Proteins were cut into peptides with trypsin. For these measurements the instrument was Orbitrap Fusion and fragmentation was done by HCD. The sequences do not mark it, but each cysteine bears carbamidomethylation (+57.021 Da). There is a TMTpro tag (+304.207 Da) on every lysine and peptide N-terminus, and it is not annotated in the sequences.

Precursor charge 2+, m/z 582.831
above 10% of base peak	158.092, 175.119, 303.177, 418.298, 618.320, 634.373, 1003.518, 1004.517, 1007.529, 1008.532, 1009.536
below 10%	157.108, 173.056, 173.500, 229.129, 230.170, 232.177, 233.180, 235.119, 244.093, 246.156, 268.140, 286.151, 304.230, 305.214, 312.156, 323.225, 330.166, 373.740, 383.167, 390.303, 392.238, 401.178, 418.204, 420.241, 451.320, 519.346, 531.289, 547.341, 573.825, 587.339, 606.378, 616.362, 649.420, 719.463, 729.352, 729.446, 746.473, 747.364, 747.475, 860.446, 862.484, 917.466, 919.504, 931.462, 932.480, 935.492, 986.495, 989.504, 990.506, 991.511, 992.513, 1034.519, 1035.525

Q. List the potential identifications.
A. LESIDGAR
Match probability: 99%

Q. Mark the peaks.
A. 175.119 is y1 +R | 246.156 is y2 +A | 303.177 is y3 +G | 418.204 is y4 +D | 531.289 is y5 +I | 618.320 is y6 +S | 747.364 is y7 +E | 418.298 is b1 +L | 547.341 is b2 +E | 634.373 is b3 +S | 862.484 is b5 +ID | 919.504 is b6 +G | 157.108 is y1-H2O | 158.092 is y1-NH3 | 229.129 is y2-NH3 | 286.151 is y3-NH3 | 401.178 is y4-NH3 | 729.352 is y7-H2O | 616.362 is b3-H2O | 729.446 is b4-H2O | 390.303 is a1 | 519.346 is a2 | 606.378 is a3 | 573.825 is prec-H2O^2+ | 173.056 is DG internal | 244.093 is DGA internal | 312.156 is ESI-H2O internal | 330.166 is ESI internal | 305.214 is intact tag

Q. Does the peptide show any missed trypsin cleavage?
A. None were missed.

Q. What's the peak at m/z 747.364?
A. m/z 747.364 is due to y7, that is, the last 7 residues (ESIDGAR), charge 1+.

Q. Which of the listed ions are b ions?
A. b1, b2, b3, b5 and b6.